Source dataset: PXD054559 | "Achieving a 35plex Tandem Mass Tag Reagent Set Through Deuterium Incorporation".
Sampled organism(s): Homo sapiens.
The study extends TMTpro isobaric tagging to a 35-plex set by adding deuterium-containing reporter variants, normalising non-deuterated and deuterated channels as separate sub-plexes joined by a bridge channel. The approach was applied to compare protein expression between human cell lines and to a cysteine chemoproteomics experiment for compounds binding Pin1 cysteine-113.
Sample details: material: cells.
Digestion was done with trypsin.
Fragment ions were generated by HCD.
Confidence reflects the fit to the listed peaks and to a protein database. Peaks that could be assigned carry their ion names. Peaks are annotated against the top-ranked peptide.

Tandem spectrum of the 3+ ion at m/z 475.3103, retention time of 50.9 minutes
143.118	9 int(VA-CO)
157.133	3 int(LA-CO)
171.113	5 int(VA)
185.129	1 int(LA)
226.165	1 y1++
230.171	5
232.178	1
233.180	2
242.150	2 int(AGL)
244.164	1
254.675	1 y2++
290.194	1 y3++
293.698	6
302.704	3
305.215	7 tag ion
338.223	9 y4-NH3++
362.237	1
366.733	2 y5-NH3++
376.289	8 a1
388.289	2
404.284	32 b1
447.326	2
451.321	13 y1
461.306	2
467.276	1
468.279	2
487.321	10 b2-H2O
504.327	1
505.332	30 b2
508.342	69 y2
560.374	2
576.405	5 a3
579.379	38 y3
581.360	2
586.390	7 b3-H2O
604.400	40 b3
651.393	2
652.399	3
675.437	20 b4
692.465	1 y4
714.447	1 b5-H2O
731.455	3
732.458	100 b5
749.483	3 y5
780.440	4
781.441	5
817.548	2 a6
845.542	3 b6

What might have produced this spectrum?
[TMTpro]-VTVAGLAGK[TMTpro] (99%)

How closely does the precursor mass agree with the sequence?
The error is +2.5 ppm relative to the theoretical m/z of 475.3091.

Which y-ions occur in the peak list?
y1, y2, y3, y4 and y5.